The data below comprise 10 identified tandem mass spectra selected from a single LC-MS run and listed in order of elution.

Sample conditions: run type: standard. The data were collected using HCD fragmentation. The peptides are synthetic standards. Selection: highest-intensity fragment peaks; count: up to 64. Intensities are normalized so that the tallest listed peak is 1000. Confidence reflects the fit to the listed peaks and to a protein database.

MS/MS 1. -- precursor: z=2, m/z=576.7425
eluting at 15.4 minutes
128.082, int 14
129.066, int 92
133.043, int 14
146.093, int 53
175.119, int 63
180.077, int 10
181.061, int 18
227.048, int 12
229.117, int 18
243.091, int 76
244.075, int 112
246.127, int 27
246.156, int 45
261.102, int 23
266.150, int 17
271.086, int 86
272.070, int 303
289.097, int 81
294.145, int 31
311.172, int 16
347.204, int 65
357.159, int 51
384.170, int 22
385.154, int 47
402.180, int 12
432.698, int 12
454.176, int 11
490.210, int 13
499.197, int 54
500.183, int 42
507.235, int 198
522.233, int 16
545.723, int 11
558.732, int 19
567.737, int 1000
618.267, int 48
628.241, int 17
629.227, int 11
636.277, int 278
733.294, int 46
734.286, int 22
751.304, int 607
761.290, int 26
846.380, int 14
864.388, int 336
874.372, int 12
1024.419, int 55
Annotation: 175.119 is y1 +R, 246.156 is y2 +A, 347.204 is y3 +T, 507.235 is y4 +C[Carbamidomethyl], 636.277 is y5 +E, 751.304 is y6 +D, 864.388 is y7 +I, 432.698 is y7²⁺, 1024.419 is y8 +C[Carbamidomethyl], 289.097 is b2 +QC[Carbamidomethyl], 402.180 is b3 +I, 490.210 is y4-NH3, 618.267 is y5-H2O, 733.294 is y6-H2O, 846.380 is y7-H2O, 271.086 is b2-H2O, 272.070 is b2-NH3, 384.170 is b3-H2O, 385.154 is b3-NH3, 499.197 is b4-H2O, 500.183 is b4-NH3, 628.241 is b5-H2O, 629.227 is b5-NH3, 261.102 is a2, 567.737 is p-H2O²⁺, 229.117 is internal-ID, 133.043 is immonium C(cam)
Peptide: QC[Carbamidomethyl]IDEC[Carbamidomethyl]TAR
Certainty: high, 99%
Runners-up: none

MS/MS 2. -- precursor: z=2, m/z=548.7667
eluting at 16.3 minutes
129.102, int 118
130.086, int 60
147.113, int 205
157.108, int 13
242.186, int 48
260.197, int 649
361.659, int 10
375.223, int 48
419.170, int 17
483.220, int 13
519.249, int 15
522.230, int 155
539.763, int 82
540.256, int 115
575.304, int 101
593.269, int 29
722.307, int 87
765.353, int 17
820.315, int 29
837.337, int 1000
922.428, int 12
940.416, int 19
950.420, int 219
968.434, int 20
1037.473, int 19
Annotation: 147.113 is y1 +K, 260.197 is y2 +L, 375.223 is y3 +D, 575.304 is y5 +AE, 522.230 is b4, 593.269 is b5 +A, 722.307 is b6 +E, 361.659 is b6²⁺, 837.337 is b7 +D, 419.170 is b7²⁺, 950.420 is b8 +L, 129.102 is y1-H2O, 130.086 is y1-NH3, 242.186 is y2-H2O, 820.315 is b7-NH3, 922.428 is a8, 539.763 is p-H2O²⁺, 540.256 is p-NH3²⁺
Peptide: RYSDAEDLK
Certainty: high, 99%
Runners-up: none

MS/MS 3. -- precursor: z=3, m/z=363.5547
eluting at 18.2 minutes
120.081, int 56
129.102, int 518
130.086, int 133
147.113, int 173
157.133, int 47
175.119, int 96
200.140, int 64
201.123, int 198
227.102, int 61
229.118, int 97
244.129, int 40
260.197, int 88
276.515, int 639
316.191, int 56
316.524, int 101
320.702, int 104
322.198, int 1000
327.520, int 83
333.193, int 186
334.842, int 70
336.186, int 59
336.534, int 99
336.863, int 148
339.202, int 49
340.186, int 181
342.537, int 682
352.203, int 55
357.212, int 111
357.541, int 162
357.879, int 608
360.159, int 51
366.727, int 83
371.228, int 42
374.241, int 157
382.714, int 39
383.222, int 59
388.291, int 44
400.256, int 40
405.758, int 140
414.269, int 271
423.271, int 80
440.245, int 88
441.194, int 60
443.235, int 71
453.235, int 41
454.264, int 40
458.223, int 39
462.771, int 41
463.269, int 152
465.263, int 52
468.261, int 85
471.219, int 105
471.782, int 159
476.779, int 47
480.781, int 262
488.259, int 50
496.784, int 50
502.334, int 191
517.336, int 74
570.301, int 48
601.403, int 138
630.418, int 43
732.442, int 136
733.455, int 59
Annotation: 147.113 is y1 +K, 260.197 is y2 +I, 374.241 is y3 +N, 502.334 is y4 +K, 601.403 is y5 +V, 732.442 is y6 +M, 366.727 is y6²⁺, 423.271 is y7²⁺ +L, 480.781 is y8²⁺ +D, 244.129 is b2 +KD, 357.212 is b3 +L, 488.259 is b4 +M, 471.782 is b8²⁺, 129.102 is y1-H2O, 130.086 is y1-NH3, 227.102 is b2-NH3, 339.202 is b3-H2O, 340.186 is b3-NH3, 570.301 is b5-NH3, 462.771 is b8-H2O²⁺, 463.269 is b8-NH3²⁺, 357.879 is p-NH3³⁺, 360.159 is internal-DLM
Peptide: KDLMVKNIK
Certainty: high, 99%
Runners-up: none

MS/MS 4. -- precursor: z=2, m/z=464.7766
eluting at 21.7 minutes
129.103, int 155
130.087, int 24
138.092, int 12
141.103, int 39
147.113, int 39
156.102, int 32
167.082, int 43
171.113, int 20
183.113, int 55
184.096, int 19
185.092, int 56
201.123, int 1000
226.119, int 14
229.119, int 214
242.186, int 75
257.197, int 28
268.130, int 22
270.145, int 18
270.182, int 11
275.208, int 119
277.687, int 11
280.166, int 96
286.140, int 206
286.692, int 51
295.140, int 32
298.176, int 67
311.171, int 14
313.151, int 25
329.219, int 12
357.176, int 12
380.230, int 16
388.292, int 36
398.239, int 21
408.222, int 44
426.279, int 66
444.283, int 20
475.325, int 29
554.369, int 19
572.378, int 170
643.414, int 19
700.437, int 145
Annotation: 147.113 is y1 +K, 275.208 is y2 +K, 388.292 is y3 +L, 475.325 is y4 +S, 572.378 is y5 +P, 286.692 is y5²⁺, 643.414 is y6 +A, 700.437 is y7 +G, 229.119 is b2 +DL, 286.140 is b3 +G, 357.176 is b4 +A, 129.103 is y1-H2O, 130.087 is y1-NH3, 257.197 is y2-H2O, 554.369 is y5-H2O, 277.687 is y5-H2O²⁺, 268.130 is b3-H2O, 201.123 is a2, 167.082 is internal-PS-H2O, 171.113 is internal-LG, 185.092 is internal-PS, 226.119 is internal-GAP, 242.186 is internal-LK, 280.166 is internal-PSL-H2O, 298.176 is internal-PSL, 313.151 is internal-GAPS, 329.219 is internal-SLK
Peptide: DLGAPSLKK
Certainty: high, 99%
Runners-up: none

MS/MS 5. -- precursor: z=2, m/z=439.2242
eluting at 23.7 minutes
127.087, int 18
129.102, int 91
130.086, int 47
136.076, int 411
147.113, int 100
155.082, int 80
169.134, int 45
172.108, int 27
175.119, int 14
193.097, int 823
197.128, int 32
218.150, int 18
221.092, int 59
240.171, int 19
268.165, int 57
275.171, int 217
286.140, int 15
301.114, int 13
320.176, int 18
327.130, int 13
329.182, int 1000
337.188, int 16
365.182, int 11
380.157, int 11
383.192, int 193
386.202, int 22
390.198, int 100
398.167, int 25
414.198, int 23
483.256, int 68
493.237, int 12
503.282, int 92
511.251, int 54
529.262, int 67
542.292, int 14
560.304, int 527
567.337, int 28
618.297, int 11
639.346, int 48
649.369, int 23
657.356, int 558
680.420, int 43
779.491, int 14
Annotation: 147.113 is y1 +K, 218.150 is y2 +A, 275.171 is y3 +G, 390.198 is y4 +D, 503.282 is y5 +L, 560.304 is y6 +G, 657.356 is y7 +P, 329.182 is y7²⁺, 221.092 is b2 +GY, 129.102 is y1-H2O, 130.086 is y1-NH3, 542.292 is y6-H2O, 639.346 is y7-H2O, 320.176 is y7-H2O²⁺, 193.097 is a2, 127.087 is internal-PG-CO, 155.082 is internal-PG, 268.165 is internal-PGL, 286.140 is internal-GLD, 383.192 is internal-PGLD, 511.251 is internal-PGLDGA, 136.076 is immonium Y
Peptide: GYPGLDGAK
Certainty: high, 99%
Runners-up: none

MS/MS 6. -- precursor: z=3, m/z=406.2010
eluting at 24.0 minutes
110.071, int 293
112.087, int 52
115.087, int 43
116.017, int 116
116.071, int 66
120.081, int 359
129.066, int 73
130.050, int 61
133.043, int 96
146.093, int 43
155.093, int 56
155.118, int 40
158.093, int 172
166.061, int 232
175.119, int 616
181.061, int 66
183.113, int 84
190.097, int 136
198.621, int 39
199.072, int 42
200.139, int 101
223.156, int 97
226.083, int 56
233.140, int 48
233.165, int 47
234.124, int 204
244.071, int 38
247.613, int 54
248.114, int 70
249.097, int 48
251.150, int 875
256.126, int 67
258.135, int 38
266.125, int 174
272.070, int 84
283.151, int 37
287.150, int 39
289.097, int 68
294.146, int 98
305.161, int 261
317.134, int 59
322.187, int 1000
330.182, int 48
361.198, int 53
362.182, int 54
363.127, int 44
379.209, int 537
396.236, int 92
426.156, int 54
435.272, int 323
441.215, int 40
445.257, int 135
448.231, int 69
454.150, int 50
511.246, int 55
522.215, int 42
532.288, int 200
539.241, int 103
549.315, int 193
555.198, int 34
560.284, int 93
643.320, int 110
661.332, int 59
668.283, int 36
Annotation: 175.119 is y1 +R, 322.187 is y2 +F, 435.272 is y3 +I, 549.315 is y4 +N, 251.150 is b2 +IH, 379.209 is b3 +Q, 539.241 is b4 +C[Carbamidomethyl], 668.283 is b5 +E, 158.093 is y1-NH3, 305.161 is y2-NH3, 532.288 is y4-NH3, 661.332 is y5-NH3, 233.140 is b2-H2O, 361.198 is b3-H2O, 362.182 is b3-NH3, 522.215 is b4-NH3, 223.156 is a2, 511.246 is a4, 266.125 is internal-HQ, 289.097 is internal-QC[Carbamidomethyl], 426.156 is internal-HQC[Carbamidomethyl], 555.198 is internal-HQC[Carbamidomethyl]E, 110.071 is immonium H, 112.087 is immonium R-NH3, 120.081 is immonium F, 133.043 is immonium C(cam)
Peptide: IHQC[Carbamidomethyl]ENIFR
Certainty: high, 99%
Runners-up: none

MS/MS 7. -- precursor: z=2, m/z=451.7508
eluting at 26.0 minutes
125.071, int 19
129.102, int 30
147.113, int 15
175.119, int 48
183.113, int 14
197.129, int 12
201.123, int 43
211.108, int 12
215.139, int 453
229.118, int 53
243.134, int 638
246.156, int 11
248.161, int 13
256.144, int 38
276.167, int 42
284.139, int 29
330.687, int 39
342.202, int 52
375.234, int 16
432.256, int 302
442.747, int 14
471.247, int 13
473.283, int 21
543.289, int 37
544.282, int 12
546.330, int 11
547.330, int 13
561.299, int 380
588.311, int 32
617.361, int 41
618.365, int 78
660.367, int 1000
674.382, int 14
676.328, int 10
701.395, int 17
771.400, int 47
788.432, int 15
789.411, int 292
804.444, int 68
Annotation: 175.119 is y1 +R, 276.167 is y2 +T, 375.234 is y3 +V, 432.256 is y4 +G, 561.299 is y5 +E, 660.367 is y6 +V, 330.687 is y6²⁺, 789.411 is y7 +E, 243.134 is b2 +IE, 342.202 is b3 +V, 471.247 is b4 +E, 543.289 is y5-H2O, 771.400 is y7-H2O, 215.139 is a2, 442.747 is p-H2O²⁺, 183.113 is internal-VT-H2O, 201.123 is internal-VT, 211.108 is internal-EV-H2O, 229.118 is internal-EV
Peptide: IEVEGVTR
Certainty: high, 99%
Runners-up: none

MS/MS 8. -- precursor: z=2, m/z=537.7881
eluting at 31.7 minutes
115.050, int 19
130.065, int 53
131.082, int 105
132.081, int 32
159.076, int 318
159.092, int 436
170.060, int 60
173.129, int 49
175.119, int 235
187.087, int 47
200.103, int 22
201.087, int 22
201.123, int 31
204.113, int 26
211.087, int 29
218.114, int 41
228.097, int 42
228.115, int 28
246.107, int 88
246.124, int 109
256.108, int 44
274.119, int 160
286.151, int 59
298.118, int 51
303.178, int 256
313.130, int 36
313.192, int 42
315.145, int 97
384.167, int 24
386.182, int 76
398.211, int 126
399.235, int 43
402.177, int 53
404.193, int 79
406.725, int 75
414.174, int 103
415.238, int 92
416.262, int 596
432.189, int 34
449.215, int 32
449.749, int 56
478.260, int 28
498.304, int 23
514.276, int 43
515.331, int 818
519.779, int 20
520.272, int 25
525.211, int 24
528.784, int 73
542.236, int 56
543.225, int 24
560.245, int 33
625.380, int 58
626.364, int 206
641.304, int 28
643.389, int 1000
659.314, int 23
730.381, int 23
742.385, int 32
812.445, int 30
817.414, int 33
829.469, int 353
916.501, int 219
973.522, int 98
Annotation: 175.119 is y1 +R, 303.178 is y2 +Q, 416.262 is y3 +L, 515.331 is y4 +V, 643.389 is y5 +Q, 829.469 is y6 +W, 415.238 is y6²⁺, 916.501 is y7 +S, 973.522 is y8 +G, 159.076 is b2 +TG, 246.107 is b3 +S, 432.189 is b4 +W, 560.245 is b5 +Q, 659.314 is b6 +V, 286.151 is y2-NH3, 399.235 is y3-NH3, 498.304 is y4-NH3, 626.364 is y5-NH3, 812.445 is y6-NH3, 406.725 is y6-NH3²⁺, 449.749 is y7-H2O²⁺, 478.260 is y8-H2O²⁺, 228.097 is b3-H2O, 414.174 is b4-H2O, 542.236 is b5-H2O, 543.225 is b5-NH3, 641.304 is b6-H2O, 131.082 is a2, 218.114 is a3, 404.193 is a4, 528.784 is p-H2O²⁺, 246.124 is internal-SW-CO, 256.108 is internal-SW-H2O, 274.119 is internal-SW, 315.145 is internal-WQ, 384.167 is internal-SWQ-H2O, 402.177 is internal-SWQ, 159.092 is immonium W
Peptide: TGSWQVLQR
Certainty: high, 99%
Runners-up: none

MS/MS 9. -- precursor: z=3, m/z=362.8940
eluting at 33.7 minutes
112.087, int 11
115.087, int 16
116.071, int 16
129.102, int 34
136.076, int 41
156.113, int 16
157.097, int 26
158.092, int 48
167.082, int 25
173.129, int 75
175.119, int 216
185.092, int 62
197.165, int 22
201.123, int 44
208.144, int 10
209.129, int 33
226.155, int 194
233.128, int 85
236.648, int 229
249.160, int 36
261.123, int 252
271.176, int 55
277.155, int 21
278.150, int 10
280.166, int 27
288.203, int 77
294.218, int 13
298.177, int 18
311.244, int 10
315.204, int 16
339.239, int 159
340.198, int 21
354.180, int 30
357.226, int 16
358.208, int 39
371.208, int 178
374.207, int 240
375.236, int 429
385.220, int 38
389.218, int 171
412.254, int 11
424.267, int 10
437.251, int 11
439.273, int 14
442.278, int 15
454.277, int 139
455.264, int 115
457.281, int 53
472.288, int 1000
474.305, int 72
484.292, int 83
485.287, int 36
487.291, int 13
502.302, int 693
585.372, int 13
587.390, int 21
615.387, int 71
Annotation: 175.119 is y1 +R, 288.203 is y2 +I, 375.236 is y3 +S, 472.288 is y4 +P, 236.648 is y4²⁺, 585.372 is y5 +L, 226.155 is b2 +KP, 389.218 is b3 +Y, 502.302 is b4 +L, 615.387 is b5 +L, 158.092 is y1-NH3, 271.176 is y2-NH3, 357.226 is y3-H2O, 358.208 is y3-NH3, 454.277 is y4-H2O, 455.264 is y4-NH3, 208.144 is b2-H2O, 209.129 is b2-NH3, 371.208 is b3-H2O, 484.292 is b4-H2O, 474.305 is a4, 587.390 is a5, 157.097 is internal-PS-CO, 167.082 is internal-PS-H2O, 173.129 is internal-SI-CO, 185.092 is internal-PS, 201.123 is internal-SI, 233.128 is internal-PY-CO, 249.160 is internal-YL-CO, 261.123 is internal-PY, 277.155 is internal-YL, 280.166 is internal-LPS-H2O, 298.177 is internal-LPS, 374.207 is internal-PYL, 487.291 is internal-PYLL, 112.087 is immonium R-NH3, 136.076 is immonium Y
Peptide: KPYLLPSIR
Certainty: high, 99%
Runners-up: none

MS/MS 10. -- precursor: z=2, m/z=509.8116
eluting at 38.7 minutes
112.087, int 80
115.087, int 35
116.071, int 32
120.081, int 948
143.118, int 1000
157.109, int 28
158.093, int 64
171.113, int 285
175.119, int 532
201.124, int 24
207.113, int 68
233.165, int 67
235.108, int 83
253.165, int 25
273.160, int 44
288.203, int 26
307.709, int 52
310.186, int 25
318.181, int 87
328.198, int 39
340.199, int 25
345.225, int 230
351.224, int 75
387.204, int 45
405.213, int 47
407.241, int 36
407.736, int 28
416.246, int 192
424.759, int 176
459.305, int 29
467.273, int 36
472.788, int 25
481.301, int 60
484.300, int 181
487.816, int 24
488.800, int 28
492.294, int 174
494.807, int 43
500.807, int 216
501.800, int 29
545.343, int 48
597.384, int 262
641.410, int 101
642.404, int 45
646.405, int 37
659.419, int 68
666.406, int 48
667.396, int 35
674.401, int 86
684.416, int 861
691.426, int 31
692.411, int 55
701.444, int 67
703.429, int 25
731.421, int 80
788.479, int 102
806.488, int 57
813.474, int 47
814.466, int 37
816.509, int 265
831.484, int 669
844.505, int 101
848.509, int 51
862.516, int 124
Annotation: 175.119 is y1 +R, 288.203 is y2 +L, 345.225 is y3 +G, 307.709 is y5²⁺ +LR, 701.444 is y6 +S, 351.224 is y6²⁺, 848.509 is y7 +F, 424.759 is y7²⁺, 481.301 is y8²⁺ +L, 171.113 is b2 +GL, 318.181 is b3 +F, 405.213 is b4 +S, 674.401 is b6 +LR, 731.421 is b7 +G, 844.505 is b8 +L, 157.109 is y1-H2O, 158.093 is y1-NH3, 328.198 is y3-NH3, 484.300 is y4-NH3, 597.384 is y5-NH3, 684.416 is y6-NH3, 831.484 is y7-NH3, 416.246 is y7-NH3²⁺, 472.788 is y8-NH3²⁺, 387.204 is b4-H2O, 143.118 is a2, 646.405 is a6, 703.429 is a7, 816.509 is a8, 500.807 is p-H2O²⁺, 201.124 is internal-SL, 207.113 is internal-FS-CO, 235.108 is internal-FS, 112.087 is immonium R-NH3, 120.081 is immonium F
Peptide: GLFSLRGLR
Certainty: high, 99%
Runners-up: none